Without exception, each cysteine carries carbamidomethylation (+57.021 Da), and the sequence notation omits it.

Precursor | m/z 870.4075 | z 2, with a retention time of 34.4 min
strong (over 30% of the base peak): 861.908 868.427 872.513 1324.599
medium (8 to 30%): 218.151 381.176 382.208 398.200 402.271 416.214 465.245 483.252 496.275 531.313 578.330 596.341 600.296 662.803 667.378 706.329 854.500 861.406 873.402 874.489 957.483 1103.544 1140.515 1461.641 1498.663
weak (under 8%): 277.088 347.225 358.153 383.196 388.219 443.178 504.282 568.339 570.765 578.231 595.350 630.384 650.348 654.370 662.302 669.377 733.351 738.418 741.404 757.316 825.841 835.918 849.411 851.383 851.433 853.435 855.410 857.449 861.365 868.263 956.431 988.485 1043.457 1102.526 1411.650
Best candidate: QISSPSPSSYSDDTLR - confident, 99%
Modifications: none | Intensity explained: 34% | Backbone bonds with an ion: 8 of 15 | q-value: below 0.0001 | Protein match: DGCR14-like protein (F17A17.13, Q9S7V6) | Neutral mass: 1738.800 Da | Order not fixed by the main ion series: Q1-I2, P5-S6, S9-Y10, S11-D12, D13-R16
What each peak is: 388.219 [a4], 398.200 [b4-H2O], 416.214 [b4], 504.282 [y4], 570.765 [y10++], 600.296 [b6], 662.803 [y12++], 706.329 [y6], 851.383 [y7-H2O], 861.406 [prec-H2O++], 861.908 [prec-H2O++ 13C], 956.431 [y8], 1043.457 [y9], 1140.515 [y10], 1324.599 [y12], 1411.650 [y13], 1498.663 [y14]
Probable co-eluting peptide: EM(+15.99)DDENDDQVEALAK (2+), giving 218.151 [y2], 402.271 [y4], 531.313 [y5], 630.384 [y6], 1461.641 [y13]

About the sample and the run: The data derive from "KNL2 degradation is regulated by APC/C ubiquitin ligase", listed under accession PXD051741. Organism: Arabidopsis thaliana. Sample conditions: extract: IgG bead affinity purification, in-gel tryptic digest. Cleavage enzyme: trypsin. Instrument of acquisition: maXis.